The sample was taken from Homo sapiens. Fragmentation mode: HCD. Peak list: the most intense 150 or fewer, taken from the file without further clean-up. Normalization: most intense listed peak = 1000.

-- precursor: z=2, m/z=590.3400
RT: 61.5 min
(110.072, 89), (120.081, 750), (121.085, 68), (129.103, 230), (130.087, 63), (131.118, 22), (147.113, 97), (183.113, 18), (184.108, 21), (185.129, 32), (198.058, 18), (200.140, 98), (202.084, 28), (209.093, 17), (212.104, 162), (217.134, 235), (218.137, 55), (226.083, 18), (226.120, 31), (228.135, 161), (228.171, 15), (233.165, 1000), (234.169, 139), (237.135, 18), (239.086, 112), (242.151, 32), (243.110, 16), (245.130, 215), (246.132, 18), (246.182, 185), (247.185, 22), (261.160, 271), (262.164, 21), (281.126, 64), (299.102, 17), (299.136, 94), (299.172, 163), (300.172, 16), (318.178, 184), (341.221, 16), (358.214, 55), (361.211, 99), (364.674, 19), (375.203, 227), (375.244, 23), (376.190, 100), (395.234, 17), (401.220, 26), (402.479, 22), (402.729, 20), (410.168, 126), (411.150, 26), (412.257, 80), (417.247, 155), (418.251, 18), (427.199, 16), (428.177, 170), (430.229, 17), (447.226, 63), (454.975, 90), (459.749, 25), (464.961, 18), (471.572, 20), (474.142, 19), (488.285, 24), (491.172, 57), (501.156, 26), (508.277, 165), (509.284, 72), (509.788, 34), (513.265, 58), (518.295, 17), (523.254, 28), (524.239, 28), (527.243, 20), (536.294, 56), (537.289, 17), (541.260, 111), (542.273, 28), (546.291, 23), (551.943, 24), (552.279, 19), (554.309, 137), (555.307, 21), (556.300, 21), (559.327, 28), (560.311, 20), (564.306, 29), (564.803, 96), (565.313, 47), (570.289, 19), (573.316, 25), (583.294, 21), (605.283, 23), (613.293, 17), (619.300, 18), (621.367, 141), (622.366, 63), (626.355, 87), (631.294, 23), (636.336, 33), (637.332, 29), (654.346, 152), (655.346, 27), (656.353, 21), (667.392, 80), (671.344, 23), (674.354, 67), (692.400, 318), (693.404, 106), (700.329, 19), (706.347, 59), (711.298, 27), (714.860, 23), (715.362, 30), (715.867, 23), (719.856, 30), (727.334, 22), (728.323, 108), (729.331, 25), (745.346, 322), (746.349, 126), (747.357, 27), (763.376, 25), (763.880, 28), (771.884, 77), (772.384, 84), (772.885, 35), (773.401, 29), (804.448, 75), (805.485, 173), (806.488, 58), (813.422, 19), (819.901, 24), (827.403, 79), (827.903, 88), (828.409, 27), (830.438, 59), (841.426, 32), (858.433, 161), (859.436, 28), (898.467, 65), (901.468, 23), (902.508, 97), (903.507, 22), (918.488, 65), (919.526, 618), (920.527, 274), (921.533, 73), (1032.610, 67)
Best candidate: FINLALFDVK
Confidence in the match: 0.90
Runners-up: none
Calculated monoisotopic mass: 1178.6699 Da; Precursor neutral mass: 1178.665 Da
Peak assignments:
147.113  y1
246.182  y2
361.211  y3
508.277  y4
621.367  y5
692.400  y6
805.485  y7
919.526  y8
1032.610  y9
261.160  b2
375.203  b3
488.285  b4
559.327  b5
129.103  y1-18
130.087  y1-17
228.171  y2-18
902.508  y8-17
233.165  a2
185.129  internal-LA
200.140  internal-IN-28
228.135  internal-IN
299.172  internal-NLA
341.221  internal-INL
376.190  internal-LFD
412.257  internal-INLA
447.226  internal-ALFD
120.081  imm. F
121.085  imm. F iso1
234.169  a2 iso1
247.185  y2 iso1
262.164  b2 iso1
300.172  internal-NLA iso1
509.284  y4 iso1
622.366  y5 iso1
693.404  y6 iso1
806.488  y7 iso1
903.507  y8-17 iso1
920.527  y8 iso1
921.533  y8 iso2